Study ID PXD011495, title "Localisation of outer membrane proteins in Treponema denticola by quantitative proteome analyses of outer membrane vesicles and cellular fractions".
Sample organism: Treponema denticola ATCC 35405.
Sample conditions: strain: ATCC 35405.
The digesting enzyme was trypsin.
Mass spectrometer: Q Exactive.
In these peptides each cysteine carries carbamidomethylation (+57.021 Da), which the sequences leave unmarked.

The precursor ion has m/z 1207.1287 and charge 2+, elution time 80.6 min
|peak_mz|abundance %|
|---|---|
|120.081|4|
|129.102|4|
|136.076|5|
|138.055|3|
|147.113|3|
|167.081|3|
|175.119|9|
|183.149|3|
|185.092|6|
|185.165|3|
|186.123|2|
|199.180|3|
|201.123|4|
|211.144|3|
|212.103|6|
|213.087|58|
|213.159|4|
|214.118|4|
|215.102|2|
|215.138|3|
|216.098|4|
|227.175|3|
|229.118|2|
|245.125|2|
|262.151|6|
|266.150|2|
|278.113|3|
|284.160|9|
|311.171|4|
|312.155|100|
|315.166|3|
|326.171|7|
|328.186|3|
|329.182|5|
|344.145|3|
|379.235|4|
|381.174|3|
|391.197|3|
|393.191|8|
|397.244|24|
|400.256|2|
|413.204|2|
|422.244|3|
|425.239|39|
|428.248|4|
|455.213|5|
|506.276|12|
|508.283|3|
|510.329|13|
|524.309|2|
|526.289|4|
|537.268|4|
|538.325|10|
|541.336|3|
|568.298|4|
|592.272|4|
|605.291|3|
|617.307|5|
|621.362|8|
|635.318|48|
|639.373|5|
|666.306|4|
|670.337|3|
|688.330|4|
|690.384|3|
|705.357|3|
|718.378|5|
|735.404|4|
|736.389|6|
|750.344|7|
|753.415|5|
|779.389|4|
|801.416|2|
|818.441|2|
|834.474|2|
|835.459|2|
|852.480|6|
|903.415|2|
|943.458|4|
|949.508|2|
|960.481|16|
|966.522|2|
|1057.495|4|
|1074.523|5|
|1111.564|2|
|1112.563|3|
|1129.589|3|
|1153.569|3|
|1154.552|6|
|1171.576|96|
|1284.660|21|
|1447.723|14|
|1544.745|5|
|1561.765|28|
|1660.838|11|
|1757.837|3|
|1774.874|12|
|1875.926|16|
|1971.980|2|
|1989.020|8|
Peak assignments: {"175.119": "y1", "262.151": "y2", "393.191": "y3", "506.276": "y4", "635.318": "y5", "750.344": "y6", "960.481": "y8", "1074.523": "y9", "1171.576": "y10", "1284.660": "y11", "1447.723": "y12", "1561.765": "y13", "1660.838": "y14", "1774.874": "y15", "1875.926": "y16", "1989.020": "y17", "213.087": "b2", "312.155": "b3", "425.239": "b4", "538.325": "b5", "639.373": "b6", "753.415": "b7", "852.480": "b8", "966.522": "b9", "1129.589": "b10", "245.125": "y2-NH3", "617.307": "y5-H2O", "943.458": "y8-NH3", "1057.495": "y9-NH3", "1153.569": "y10-H2O", "1154.552": "y10-NH3", "1544.745": "y13-NH3", "1757.837": "y15-NH3", "1971.980": "y17-NH3", "621.362": "b6-H2O", "735.404": "b7-H2O", "736.389": "b7-NH3", "834.474": "b8-H2O", "835.459": "b8-NH3", "1112.563": "b10-NH3", "185.092": "a2", "284.160": "a3", "397.244": "a4", "510.329": "a5", "183.149": "int(IP-CO)", "185.165": "int(VI-CO)", "186.123": "int(NV-CO)", "199.180": "int(IL-CO)", "201.123": "int(ID-CO)", "211.144": "int(IP)", "212.103": "int(PN)", "213.159": "int(VI)", "214.118": "int(NV)", "215.102": "int(DV)", "215.138": "int(LT)", "216.098": "int(TN)", "227.175": "int(IL)", "229.118": "int(ID)", "278.113": "int(NY)", "311.171": "int(LTN-H2O)", "315.166": "int(TNV)", "326.171": "int(PID)", "328.186": "int(DVI)", "329.182": "int(LTN)", "391.197": "int(NYI)", "428.248": "int(LTNV)", "455.213": "int(PIDE)", "537.268": "int(PNPID)", "568.298": "int(PIDEI)", "666.306": "int(PNPIDE)", "136.076": "imm. Y"}
Candidates, best first: {"PDVILTNVNYIPNPIDEIMSR": 0.99}
Mods: none
Monoisotopic mass: 2412.2359 Da
Matched intensity: 90%
Species: Treponema denticola
Measured neutral mass: 2412.243 Da
Peptide ends: one end was not made by the enzyme
Order taken from the database: P1-D2, P14-I15